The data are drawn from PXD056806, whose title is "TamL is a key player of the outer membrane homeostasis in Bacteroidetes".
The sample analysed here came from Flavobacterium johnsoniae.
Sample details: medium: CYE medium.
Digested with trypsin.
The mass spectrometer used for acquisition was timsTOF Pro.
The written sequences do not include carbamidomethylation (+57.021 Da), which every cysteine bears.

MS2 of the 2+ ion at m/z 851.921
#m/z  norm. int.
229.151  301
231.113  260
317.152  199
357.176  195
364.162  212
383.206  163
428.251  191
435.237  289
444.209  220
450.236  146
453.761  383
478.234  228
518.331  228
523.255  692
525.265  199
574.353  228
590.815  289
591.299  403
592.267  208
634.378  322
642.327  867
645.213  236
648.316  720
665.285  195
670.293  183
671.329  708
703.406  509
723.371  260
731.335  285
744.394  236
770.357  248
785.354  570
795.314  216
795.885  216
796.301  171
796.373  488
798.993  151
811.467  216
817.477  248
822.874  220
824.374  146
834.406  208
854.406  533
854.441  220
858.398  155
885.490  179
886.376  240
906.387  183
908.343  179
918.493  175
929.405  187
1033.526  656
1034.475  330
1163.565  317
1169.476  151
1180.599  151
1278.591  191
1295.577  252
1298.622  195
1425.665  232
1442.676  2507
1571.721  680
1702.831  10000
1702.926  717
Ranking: {"LFFDFDTNEGEKIK": "secure, 99%"}
Modifications: none
Molecular formula: C79H115N17O25
Monoisotopic mass: 1701.8250 Da
Share of listed intensity explained: 59%
Backbone bonds with an ion: 7 of 13
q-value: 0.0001
Observed mass: 1701.827 Da
Residues the ladder does not order: L1-F2, T7-N8, G10-K14
Identified fragments: 428.251 int GEKI, 444.209 int EGEK, 523.255 b4, 574.353 y5, 648.316 y11^2, 703.406 y6, 770.357 b13-NH3^2, 785.354 b6, 918.493 y8, 1033.526 y9, 1163.565 y10-NH3, 1169.476 b10-NH3, 1180.599 y10, 1278.591 y11-NH3, 1425.665 y12-NH3, 1442.676 y12, 1571.721 y13-H2O, 1702.831 precursor